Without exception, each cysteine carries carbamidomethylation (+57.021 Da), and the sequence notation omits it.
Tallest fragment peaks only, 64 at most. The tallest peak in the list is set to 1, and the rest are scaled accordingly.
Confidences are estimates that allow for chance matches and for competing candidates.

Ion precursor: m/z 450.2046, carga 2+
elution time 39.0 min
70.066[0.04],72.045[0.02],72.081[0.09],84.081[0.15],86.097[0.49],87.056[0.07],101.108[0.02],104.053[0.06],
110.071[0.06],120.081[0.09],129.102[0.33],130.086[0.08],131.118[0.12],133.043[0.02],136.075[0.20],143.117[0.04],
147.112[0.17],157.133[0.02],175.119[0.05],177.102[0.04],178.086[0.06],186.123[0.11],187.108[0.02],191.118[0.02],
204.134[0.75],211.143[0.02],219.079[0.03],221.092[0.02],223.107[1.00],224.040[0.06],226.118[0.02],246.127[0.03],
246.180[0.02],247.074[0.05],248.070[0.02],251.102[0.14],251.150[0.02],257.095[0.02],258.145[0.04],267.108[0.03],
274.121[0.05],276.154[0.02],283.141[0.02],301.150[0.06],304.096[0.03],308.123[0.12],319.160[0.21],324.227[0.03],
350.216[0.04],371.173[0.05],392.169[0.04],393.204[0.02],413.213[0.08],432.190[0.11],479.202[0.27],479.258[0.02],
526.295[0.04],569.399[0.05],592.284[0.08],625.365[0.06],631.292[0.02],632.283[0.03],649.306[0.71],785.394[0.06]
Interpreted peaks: 175.119 (y1 +R), 392.169 (y3 +CG), 479.202 (y4 +S), 592.284 (y5 +L), 649.306 (y6 +G), 251.102 (b2 +SY), 308.123 (b3 +G), 631.292 (y6-H2O), 632.283 (y6-NH3), 223.107 (a2), 221.092 (internal YG), 248.070 (internal SC), 258.145 (internal GLS), 86.097 (Imm-L/I), 133.043 (Imm-C(cam)), 136.075 (Imm-Y)
Best candidate: SYGLSCGR
Confidence: 99%
Other contenders: -
Molecular formula: C36H58N12O13S; Theoretical neutral mass: 898.3967 Da; Precursor error: -2.3 ppm; Bond coverage: 5 of 7; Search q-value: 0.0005; Protein match: RNA polymerase II elongation factor ELL (Ell, O08856); Protein's organism: Mus musculus; Precursor neutral mass: 898.395 Da
Likely co-fragmented peptide: LCVLHEK/2 at m/z 449.74, with 147.112 (y1), 274.121 (b2), 276.154 (y2), 413.213 (y3), 526.295 (y4), 625.365 (y5), 785.394 (y6)

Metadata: The sample material stems from Mus musculus. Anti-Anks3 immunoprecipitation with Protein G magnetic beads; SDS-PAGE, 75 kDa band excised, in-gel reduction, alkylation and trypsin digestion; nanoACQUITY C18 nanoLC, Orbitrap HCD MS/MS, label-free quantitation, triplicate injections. Conditions of this sample: strain: Pkd1 flox/flox; Pax8rtTA; TetOCre; material: primary kidney cell culture; extract: anti-Anks3 immunoprecipitate, 75 kDa gel band. The proteins had been digested by trypsin. Measured on Q Exactive Plus.